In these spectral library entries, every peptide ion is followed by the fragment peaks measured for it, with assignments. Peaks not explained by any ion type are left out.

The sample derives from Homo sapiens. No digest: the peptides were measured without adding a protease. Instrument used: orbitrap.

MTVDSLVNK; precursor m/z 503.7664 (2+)
72.082 (30) <imm. V>, 86.097 (27) <imm. L/I>, 104.053 (100) <imm. M>, 129.103 (22) <y1-H2O>, 173.129 (34) <internal TV-CO>, 201.124 (19) <internal TV>, 205.101 (63) <a2>, 215.085 (33) <b2-H2O>, 233.095 (44) <b2>, 261.156 (51) <y2>
298.140 (10) <internal TVD-H2O>, 314.153 (11) <b3-H2O>, 316.151 (14) <internal TVD>, 332.160 (19) <b3>, 360.225 (26) <y3>, 415.220 (16) <internal VDSL>, 560.343 (33) <y5>, 675.368 (60) <y6>, 774.436 (88) <y7>, 875.482 (53) <y8>
ID confidence: 0.99

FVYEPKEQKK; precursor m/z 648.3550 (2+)
120.081 (32) <imm. F>, 129.103 (11) <y1-H2O>, 130.086 (4) <y1-NH3>, 136.076 (17) <imm. Y>, 147.114 (7) <y1>, 219.150 (69) <a2>, 226.155 (6) <internal PK>, 247.145 (37) <b2>, 265.119 (11) <internal YE-CO>, 293.114 (13) <internal YE>
410.208 (8) <b3>, 434.751 (4) <y7-H2O++>, 532.310 (4) <y4>, 539.252 (3) <b4>, 611.356 (24) <internal PKEQK>, 660.406 (3) <y5>, 739.448 (4) <y6-H2O>, 757.459 (100) <y6>, 868.492 (8) <y7-H2O>, 886.502 (16) <y7>
1049.563 (100) <y8>, 1148.642 (15) <y9>
ID confidence: 0.99

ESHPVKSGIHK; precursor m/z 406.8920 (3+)
102.055 (13) <a1>, 110.072 (95) <imm. H>, 129.103 (100) <y1-H2O>, 130.087 (15) <y1-NH3>, 147.113 (19) <y1>, 169.134 (34) <internal PV-CO>, 197.129 (13) <internal PV>, 225.099 (16) <internal SH>, 266.161 (19) <y2-H2O>, 271.160 (8) <y5++>
284.172 (14) <y2>, 336.131 (63) <b3-H2O>, 354.139 (10) <b3>, 454.277 (15) <y4>, 523.298 (26) <y5-H2O>, 532.251 (23) <b5-H2O>, 541.312 (44) <y5>, 651.394 (8) <y6-H2O>, 669.403 (24) <y6>, 847.523 (41) <y8-H2O>
865.528 (82) <y8>, 984.572 (10) <y9-H2O>, 1002.585 (13) <y9>, 1054.550 (16) <b10-H2O>, 1072.554 (26) <b10>
ID confidence: 0.99

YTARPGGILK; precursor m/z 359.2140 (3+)
84.081 (14) <imm. K-NH3>, 86.097 (42) <imm. L/I>, 129.102 (21) <y1-H2O>, 130.086 (20) <y1-NH3>, 136.076 (100) <imm. Y>, 147.113 (24) <y1>, 237.124 (9) <a2>, 260.197 (8) <y2>, 325.188 (2) <internal PGGI>, 329.193 (2) <internal TAR>
584.376 (4) <y6>, 811.516 (28) <y8>, 912.564 (53) <y9>
ID confidence: 0.99

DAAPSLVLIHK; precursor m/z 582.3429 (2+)
84.081 (4) <imm. K-NH3>, 86.097 (100) <imm. L/I>, 129.102 (8) <y1-H2O>, 159.076 (9) <a2>, 187.072 (28) <b2>, 284.169 (5) <y2>, 397.250 (4) <y3>, 510.334 (5) <y4>, 809.518 (6) <y7>, 906.569 (56) <y8>
ID confidence: 0.99